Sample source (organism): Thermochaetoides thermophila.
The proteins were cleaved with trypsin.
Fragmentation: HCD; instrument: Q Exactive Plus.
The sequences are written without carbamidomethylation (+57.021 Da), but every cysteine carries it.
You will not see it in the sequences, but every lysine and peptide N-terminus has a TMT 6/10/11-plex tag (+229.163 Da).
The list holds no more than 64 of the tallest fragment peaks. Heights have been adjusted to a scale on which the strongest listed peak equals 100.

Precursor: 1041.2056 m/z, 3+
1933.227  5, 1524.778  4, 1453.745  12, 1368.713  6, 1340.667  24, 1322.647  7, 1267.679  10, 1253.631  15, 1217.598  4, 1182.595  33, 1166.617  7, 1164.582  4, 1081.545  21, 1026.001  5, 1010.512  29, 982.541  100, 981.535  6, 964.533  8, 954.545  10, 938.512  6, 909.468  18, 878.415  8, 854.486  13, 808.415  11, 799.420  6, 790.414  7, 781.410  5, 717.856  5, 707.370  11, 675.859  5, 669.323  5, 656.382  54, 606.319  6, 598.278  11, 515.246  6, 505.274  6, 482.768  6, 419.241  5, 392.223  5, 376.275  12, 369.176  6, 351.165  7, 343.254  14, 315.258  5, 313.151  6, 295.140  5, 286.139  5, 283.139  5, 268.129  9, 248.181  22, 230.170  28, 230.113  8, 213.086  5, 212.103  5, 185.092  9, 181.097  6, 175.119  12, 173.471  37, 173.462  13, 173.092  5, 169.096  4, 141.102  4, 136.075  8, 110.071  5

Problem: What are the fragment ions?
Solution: 175.119 [y1+], 505.274 [y5+], 606.319 [y6+], 707.370 [y7+], 808.415 [y8+], 909.468 [y9+], 1010.512 [y10+], 1081.545 [y11+], 1182.595 [y12+], 1253.631 [y13+], 1340.667 [y14+], 1453.745 [y15+], 1524.778 [y16+], 343.254 [b1+], 656.382 [b4+], 854.486 [b6+], 982.541 [b7+], 1166.617 [b9+], 1267.679 [b10+], 1368.713 [b11+], 790.414 [y8-H2O+], 1164.582 [y12-H2O+], 1322.647 [y14-H2O+], 964.533 [b7-H2O+], 315.258 [a1+], 954.545 [a7+], 173.092 [internal TA], 185.092 [internal PS], 212.103 [internal TQ-H2O], 213.086 [internal DP], 230.113 [internal TQ], 268.129 [internal PST-H2O], 286.139 [internal PST], 295.140 [internal QPS-H2O], 313.151 [internal QPS], 515.246 [internal PSTTQ], 230.170 [tag ion]

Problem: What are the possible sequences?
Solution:
1. LPTDPTQPSTTQTALSATATTTTTSAATR 0.99

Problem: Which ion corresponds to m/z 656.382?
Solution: Peak at m/z 656.382, assigned b4+: the first 4 residues (LPTD), charge 1+.

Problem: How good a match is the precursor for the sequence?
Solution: Calculated m/z: 1041.2069; error: -1.3 ppm.